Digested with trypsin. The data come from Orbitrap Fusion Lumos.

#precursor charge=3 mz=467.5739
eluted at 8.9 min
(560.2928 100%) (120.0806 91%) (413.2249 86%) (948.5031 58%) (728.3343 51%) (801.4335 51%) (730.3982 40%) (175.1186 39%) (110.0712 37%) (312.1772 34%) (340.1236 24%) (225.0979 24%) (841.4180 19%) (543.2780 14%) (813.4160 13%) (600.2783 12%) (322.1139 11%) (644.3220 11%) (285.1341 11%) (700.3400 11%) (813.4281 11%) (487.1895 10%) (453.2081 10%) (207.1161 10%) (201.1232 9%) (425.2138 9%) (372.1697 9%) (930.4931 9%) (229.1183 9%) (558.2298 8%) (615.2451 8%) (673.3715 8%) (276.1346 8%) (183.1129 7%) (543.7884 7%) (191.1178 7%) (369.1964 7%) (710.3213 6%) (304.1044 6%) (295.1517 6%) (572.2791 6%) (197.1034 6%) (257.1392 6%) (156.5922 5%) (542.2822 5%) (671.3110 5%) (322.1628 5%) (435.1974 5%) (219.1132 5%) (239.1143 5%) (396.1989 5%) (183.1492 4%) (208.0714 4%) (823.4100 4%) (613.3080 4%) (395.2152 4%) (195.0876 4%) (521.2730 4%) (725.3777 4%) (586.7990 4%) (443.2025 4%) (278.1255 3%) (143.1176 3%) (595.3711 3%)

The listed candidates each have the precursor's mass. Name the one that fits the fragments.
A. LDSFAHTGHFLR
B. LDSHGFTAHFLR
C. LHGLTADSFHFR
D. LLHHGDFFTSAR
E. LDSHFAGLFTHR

Candidate E, LDSHFAGLFTHR. Matched b and y ions: 7 for A, 7 for B, 2 for C, 2 for D and 17 for E.

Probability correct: 99%
Labelled peaks:
110.0712 → immonium H
120.0806 → immonium F
156.5922 → y2(2+)
175.1186 → y1
191.1178 → FA-CO internal
197.1034 → SH-CO internal
201.1232 → a2
207.1161 → y3(2+)
219.1132 → FA internal
225.0979 → SH internal
229.1183 → b2
239.1143 → TH internal
257.1392 → HF-CO internal
276.1346 → FAG internal
285.1341 → HF internal
295.1517 → y2-NH3
312.1772 → y2
322.1139 → DSH-H2O internal
340.1236 → DSH internal
395.2152 → y3-H2O
396.1989 → y3-NH3
413.2249 → y3
425.2138 → a4
435.1974 → b4-H2O
443.2025 → SHFA internal
453.2081 → b4
487.1895 → DSHF internal
542.2822 → y4-H2O
560.2928 → y4
572.2791 → a5
586.7990 → y10(2+)
600.2783 → b5
671.3110 → b6
673.3715 → y5
700.3400 → a7
710.3213 → b7-H2O
728.3343 → b7
730.3982 → y6
801.4335 → y7
813.4281 → a8
823.4100 → b8-H2O
841.4180 → b8
930.4931 → y8-H2O
948.5031 → y8